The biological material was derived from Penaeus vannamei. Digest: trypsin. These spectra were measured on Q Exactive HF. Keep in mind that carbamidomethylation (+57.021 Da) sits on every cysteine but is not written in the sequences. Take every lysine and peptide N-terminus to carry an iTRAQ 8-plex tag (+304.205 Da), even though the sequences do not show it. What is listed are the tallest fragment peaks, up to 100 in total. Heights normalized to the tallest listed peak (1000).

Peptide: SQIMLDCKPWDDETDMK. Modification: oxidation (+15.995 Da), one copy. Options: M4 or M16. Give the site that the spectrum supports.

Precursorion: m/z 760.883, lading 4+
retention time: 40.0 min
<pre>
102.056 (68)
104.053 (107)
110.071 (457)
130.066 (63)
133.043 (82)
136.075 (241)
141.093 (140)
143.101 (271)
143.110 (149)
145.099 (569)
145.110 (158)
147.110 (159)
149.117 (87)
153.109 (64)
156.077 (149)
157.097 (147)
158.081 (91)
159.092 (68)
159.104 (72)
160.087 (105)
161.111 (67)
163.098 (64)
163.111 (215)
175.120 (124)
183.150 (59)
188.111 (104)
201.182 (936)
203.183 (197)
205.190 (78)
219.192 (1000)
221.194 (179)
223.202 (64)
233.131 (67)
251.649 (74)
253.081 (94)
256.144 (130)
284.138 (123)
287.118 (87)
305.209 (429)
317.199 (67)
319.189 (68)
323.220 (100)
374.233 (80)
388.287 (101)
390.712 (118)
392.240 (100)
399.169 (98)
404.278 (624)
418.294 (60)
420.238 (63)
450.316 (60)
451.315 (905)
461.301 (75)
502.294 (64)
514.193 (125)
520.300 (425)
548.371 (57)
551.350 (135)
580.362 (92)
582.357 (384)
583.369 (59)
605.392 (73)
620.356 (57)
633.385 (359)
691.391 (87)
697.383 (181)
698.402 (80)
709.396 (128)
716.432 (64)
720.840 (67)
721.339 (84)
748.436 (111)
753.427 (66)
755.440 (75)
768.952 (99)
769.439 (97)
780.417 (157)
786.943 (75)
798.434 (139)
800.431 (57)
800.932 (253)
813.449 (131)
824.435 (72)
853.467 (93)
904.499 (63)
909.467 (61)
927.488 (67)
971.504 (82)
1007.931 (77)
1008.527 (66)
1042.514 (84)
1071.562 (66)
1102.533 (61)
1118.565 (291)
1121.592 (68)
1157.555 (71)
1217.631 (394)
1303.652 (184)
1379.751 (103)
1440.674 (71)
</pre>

site: M4 | peptide: SQIM(ox)LDCKPWDDETDMK. The modification must be on M4, not on M16, to fit y2 at 582.357, y3 at 697.383 and b8^2 at 800.932.

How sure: 99%
Fragment assignments: y1 at 451.315, whole tag at 305.209, b2 at 520.300, y2 at 582.357, b3 at 633.385, b8^2 at 800.932, y3 at 697.383, b4 at 780.417, y4 at 798.434, int PWDD at 514.193, y4-H2O^2 at 390.712, imm(M) at 104.053, b1 at 392.240, y6 at 1042.514, y9^2 iso1 at 721.339, imm(C(cam)) at 133.043, a3 at 605.392, y9 at 1440.674, imm(W) at 159.092, imm(E) at 102.056, y9^2 at 720.840, y5 at 927.488, b6 at 1008.527, b2-H2O at 502.294, int KPW at 716.432, y5-H2O at 909.467